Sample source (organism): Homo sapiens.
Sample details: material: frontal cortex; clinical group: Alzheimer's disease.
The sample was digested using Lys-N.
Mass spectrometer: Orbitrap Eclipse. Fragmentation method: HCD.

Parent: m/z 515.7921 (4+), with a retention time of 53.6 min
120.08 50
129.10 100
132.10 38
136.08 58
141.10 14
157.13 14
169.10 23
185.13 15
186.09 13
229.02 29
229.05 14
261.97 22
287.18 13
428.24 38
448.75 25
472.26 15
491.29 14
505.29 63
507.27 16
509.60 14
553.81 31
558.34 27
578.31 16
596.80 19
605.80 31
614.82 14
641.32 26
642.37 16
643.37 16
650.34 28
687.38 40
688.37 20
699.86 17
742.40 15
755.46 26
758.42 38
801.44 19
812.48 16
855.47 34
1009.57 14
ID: KPTKPAASDLPVPAEGVRNI [0.90]
Modified residues: none | Chemical formula: C91H154N26O28 | Calculated mass: 2059.1426 Da | Explained intensity: 33% | Backbone bonds with an ion: 8 of 19 | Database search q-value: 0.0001 | Protein: Caldesmon (CALD1, Q05682) | Protein's organism: Homo sapiens | Observed mass: 2059.139 Da | Residues whose order the peaks leave open: K1-D9, G16-N19
Ions assigned: 132.10 y(1); 428.24 y(8)^2; 448.75 b(9)^2; 505.29 b(10)^2; 553.81 b(11)^2; 558.34 y(5); 687.38 y(6); 758.42 y(7); 855.47 y(8); 1009.57 b(10)